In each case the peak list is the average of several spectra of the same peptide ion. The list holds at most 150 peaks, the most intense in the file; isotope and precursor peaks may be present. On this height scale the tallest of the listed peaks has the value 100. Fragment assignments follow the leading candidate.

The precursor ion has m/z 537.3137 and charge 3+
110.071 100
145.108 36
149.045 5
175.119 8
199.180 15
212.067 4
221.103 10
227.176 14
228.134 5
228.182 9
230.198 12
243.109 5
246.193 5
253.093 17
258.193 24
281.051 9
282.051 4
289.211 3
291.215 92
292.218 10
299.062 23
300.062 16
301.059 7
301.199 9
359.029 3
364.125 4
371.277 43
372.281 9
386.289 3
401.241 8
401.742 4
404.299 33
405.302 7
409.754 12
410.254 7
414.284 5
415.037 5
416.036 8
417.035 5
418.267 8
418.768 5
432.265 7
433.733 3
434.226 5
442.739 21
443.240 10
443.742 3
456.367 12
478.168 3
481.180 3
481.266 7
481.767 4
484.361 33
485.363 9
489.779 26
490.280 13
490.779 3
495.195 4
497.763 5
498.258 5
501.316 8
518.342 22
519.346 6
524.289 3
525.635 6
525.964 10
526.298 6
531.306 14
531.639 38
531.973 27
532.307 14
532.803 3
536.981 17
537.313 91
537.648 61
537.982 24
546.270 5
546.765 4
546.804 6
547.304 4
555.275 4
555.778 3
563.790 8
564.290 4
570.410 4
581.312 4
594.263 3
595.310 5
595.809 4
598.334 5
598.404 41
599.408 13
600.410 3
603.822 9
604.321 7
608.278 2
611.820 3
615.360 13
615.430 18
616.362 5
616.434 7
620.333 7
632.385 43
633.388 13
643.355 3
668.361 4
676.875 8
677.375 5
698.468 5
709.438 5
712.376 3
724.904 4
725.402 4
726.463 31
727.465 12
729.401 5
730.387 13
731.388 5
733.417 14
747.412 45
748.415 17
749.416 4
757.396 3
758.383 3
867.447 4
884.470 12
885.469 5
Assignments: y1 +K[iTRAQ4plex] = 291.215; y2 +I = 404.299; y3 +N = 518.342; y4 +N = 632.385; y5 +D = 747.412; y6 +H = 884.470; y6 2+ = 442.739; y8 2+ +NQ = 563.790; y9 2+ +I = 620.333; y10 2+ +L = 676.875; b1 +[iTRAQ4plex]-L = 258.193; b2 +L = 371.277; b3 +I = 484.361; b4 +N = 598.404; b5 +Q = 726.463; b6 2+ +H = 432.265; b7 2+ +D = 489.779; b8 2+ +N = 546.804; b9 2+ +N = 603.822; y2-H2O = 386.289; y3-NH3 = 501.316; y4-NH3 = 615.360; y5-H2O = 729.401; y5-NH3 = 730.387; y6-NH3 = 867.447; y6-H2O 2+ = 433.733; y6-NH3 2+ = 434.226; y7-H2O 2+ = 497.763; y7-NH3 2+ = 498.258; y8-NH3 2+ = 555.275; y9-NH3 2+ = 611.820; y10-NH3 2+ = 668.361; b5-NH3 = 709.438; b7-NH3 2+ = 481.266; b9-NH3 2+ = 595.310; a1 = 230.198; a3 = 456.367; a4 = 570.410; a5 = 698.468; prec-H2O 3+ = 531.306; prec-NH3 3+ = 531.639; prec 3+ = 537.313; internal LI-CO = 199.180; internal LI = 227.176; internal IN = 228.134; internal NQ = 243.109; internal HD = 253.093; internal HDNN = 481.180; internal NQHD = 495.195; imm H = 110.071; cleaved tag = 145.108; y1 M+1 = 292.218; b2 M+1 = 372.281; y2 M+1 = 405.302; y6 2+ M+1 = 443.240; y6 2+ M+2 = 443.742; b7-NH3 2+ M+1 = 481.767; b3 M+1 = 485.363; b7 2+ M+1 = 490.280; b7 2+ M+2 = 490.779; y3 M+1 = 519.346; prec-NH3 3+ M+1 = 531.973; prec-NH3 3+ M+2 = 532.307; prec 3+ M+1 = 537.648; prec 3+ M+2 = 537.982; b8 2+ M+1 = 547.304; y8-NH3 2+ M+1 = 555.778; y8 2+ M+1 = 564.290; b9-NH3 2+ M+1 = 595.809; b4 M+1 = 599.408; b4 M+2 = 600.410; b9 2+ M+1 = 604.321; y4-NH3 M+1 = 616.362; y4 M+1 = 633.388; y10 2+ M+1 = 677.375; b5 M+1 = 727.465; y5-NH3 M+1 = 731.388; y5 M+1 = 748.415; y5 M+2 = 749.416; y6 M+1 = 885.469
Putative peptide: [iTRAQ4plex]-LLINQHDNNIK[iTRAQ4plex]
Estimated probability: 99%
Alternative assignments: none close
PTMs: an iTRAQ 4-plex tag on the N-terminus and an iTRAQ 4-plex tag on K11; Theoretical neutral mass: 1608.9191 Da; Explained intensity: 80%; Bond coverage: 10 of 10

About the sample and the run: The sample is from Plasmodium falciparum. Fragmentation was done with HCD.